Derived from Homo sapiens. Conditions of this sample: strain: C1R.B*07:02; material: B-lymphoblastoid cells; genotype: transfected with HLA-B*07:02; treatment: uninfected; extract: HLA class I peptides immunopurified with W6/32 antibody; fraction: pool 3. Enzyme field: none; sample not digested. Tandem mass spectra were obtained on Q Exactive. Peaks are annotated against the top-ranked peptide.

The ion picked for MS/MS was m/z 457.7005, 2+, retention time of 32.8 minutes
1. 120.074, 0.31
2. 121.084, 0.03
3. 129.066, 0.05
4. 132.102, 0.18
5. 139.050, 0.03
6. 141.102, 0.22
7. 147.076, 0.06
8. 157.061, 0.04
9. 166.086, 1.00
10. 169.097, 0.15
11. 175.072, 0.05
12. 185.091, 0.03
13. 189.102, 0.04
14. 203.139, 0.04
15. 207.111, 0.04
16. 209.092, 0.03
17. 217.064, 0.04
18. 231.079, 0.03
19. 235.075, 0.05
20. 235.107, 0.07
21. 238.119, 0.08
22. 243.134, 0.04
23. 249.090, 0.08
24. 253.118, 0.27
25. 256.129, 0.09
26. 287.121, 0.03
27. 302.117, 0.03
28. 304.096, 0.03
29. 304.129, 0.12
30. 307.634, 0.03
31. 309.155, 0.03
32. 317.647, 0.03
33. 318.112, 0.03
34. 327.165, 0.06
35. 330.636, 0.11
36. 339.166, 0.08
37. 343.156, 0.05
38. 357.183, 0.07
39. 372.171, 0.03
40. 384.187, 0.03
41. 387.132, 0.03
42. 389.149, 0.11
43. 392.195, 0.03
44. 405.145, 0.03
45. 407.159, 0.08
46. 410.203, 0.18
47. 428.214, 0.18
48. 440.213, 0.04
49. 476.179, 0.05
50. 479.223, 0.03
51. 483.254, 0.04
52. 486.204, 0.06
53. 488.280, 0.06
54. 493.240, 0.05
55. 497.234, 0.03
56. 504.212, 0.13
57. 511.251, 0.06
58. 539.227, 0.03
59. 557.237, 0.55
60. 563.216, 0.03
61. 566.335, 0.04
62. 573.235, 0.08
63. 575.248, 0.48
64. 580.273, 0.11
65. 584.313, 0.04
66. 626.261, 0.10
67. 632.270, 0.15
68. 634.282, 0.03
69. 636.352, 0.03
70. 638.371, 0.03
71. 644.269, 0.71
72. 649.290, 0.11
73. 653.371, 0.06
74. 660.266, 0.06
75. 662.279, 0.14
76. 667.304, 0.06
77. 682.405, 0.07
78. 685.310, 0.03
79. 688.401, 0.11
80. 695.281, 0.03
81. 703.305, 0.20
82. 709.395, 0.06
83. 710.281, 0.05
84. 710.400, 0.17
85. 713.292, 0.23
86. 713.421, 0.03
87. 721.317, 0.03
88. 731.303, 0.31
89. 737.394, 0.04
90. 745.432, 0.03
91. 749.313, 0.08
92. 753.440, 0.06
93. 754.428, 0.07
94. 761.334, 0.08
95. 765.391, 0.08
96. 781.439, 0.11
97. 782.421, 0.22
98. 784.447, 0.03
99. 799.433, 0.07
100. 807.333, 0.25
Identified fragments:
* 166.086 = y1
* 253.118 = y2
* 169.097 = b2
* 256.129 = b3
* 327.165 = b4
* 428.214 = b5
* 575.248 = b6
* 662.279 = b7
* 749.313 = b8
* 235.107 = y2-H2O
* 238.119 = b3-H2O
* 309.155 = b4-H2O
* 410.203 = b5-H2O
* 511.251 = b6-CH4SO
* 557.237 = b6-H2O
* 644.269 = b7-H2O
* 685.310 = b8-CH4SO
* 731.303 = b8-H2O
* 141.102 = a2
* 634.282 = a7
* 721.317 = a8
* 147.076 = internal SS-CO
* 157.061 = internal SS-H2O
* 175.072 = internal SS
* 185.091 = internal PS
* 217.064 = internal M(ox)S-H2O
* 231.079 = internal TM(ox)-H2O
* 235.075 = internal M(ox)S
* 249.090 = internal TM(ox)
* 407.159 = internal SATM(ox)
* 504.212 = internal PSATM(ox)
Top hit: APSATM(ox)SSF [0.98]
Formula: C38H59N9O15S
Calculated mass: 913.3851 Da
Mass error: +1.4 ppm
Share of listed intensity explained: 52%
Bonds covered: 7 of 8
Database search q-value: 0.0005
Protein's organism: Homo sapiens
Neutral mass: 913.386 Da